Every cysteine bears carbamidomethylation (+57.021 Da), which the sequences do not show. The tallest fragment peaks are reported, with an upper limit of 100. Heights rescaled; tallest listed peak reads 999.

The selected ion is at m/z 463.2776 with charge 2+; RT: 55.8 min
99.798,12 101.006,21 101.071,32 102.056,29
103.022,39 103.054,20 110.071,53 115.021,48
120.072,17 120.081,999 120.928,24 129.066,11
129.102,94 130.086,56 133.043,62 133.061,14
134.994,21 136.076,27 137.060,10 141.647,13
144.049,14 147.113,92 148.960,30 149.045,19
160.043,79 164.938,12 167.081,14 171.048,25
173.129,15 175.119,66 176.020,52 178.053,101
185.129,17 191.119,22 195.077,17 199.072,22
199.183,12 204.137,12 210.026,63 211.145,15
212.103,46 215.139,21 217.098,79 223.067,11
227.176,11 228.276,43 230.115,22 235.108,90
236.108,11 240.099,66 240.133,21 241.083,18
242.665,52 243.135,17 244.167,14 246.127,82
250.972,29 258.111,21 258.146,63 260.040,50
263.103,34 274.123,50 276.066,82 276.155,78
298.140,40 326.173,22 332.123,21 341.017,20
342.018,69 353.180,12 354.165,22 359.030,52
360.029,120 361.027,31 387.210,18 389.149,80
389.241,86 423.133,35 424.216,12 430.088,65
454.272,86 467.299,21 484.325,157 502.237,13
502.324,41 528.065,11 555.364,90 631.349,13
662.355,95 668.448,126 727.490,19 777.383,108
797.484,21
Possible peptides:
  QEIAPLVR: very strong
Formula: C41H72N12O12; Theoretical neutral mass: 924.5393 Da; Precursor mass error: +1.5 ppm; Intensity explained: 18%; Cleavages seen: 5 of 7; Observed mass: 924.541 Da
Marked peaks:
101.07,a1
102.06,immonium E
175.12,y1
230.12,a2
240.10,b2-H2O
241.08,b2-NH3
242.67,y4²⁺
258.11,b2
353.18,b3-H2O
354.17,b3-NH3
424.22,b4-H2O
454.27,parent-H2O²⁺
467.30,y4-NH3
484.33,y4
555.36,y5
668.45,y6
797.48,y7
Further peaks fit a co-eluting peptide: FDCILEK, charge 2, m/z 462.73; its peaks: y1 147.11, b2 263.10, y2 276.16, y3 389.24, b3 423.13, y4 502.32, y5 662.36, y6 777.38

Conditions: Organism of origin: Temnothorax nylanderi. Protease for the digest: trypsin. The spectra come from Q Exactive HF, and fragmentation was by HCD.